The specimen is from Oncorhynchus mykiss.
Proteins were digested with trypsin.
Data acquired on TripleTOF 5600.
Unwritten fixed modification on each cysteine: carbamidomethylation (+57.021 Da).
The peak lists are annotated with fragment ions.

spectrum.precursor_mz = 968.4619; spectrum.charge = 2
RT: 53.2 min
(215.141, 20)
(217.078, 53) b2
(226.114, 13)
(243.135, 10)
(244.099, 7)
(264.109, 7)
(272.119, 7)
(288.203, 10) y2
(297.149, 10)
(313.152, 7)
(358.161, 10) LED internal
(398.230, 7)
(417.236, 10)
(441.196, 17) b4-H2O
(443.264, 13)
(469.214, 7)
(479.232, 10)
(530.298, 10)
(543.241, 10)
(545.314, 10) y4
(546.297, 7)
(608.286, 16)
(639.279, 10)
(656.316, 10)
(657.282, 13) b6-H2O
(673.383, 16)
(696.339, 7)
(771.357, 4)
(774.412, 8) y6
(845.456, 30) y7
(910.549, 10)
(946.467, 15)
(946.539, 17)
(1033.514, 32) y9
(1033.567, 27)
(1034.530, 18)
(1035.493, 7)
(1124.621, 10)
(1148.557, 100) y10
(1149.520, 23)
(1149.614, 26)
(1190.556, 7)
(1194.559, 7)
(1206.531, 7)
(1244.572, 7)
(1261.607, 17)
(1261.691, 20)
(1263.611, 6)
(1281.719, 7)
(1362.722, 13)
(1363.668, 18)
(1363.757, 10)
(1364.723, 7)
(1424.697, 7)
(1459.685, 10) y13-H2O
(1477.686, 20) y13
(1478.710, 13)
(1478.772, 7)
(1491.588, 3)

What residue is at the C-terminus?
Arginine, written R.

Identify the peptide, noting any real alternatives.
1. SELEDTLDSTATQQELR: very strong, 99%